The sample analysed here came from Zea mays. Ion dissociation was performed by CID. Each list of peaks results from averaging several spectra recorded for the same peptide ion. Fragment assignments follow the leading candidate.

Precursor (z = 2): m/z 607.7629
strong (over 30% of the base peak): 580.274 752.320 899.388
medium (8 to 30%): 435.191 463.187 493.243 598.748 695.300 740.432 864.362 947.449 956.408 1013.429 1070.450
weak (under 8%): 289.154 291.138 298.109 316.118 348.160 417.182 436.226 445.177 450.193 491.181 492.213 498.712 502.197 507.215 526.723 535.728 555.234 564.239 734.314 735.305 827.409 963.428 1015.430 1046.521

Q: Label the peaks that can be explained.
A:
752.320: y8
899.388: y9
580.274: y6
956.408: y10
695.300: y7
493.243: y5
598.748: prec-18^2+
435.191: a6
1013.429: y11
1070.450: y12
463.187: b6
298.109: b5-18
436.226: y4
734.314: y8-18
502.197: b7-18
445.177: b6-18
289.154: y3
316.118: b5
450.193: y9^2+
564.239: y13^2+
535.728: y12^2+
526.723: y12-18^2+
735.305: y8-17
555.234: y13-18^2+
507.215: y11^2+
498.712: y11-17^2+

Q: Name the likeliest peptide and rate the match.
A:
  SGGGGFGDSGFGGR [99%]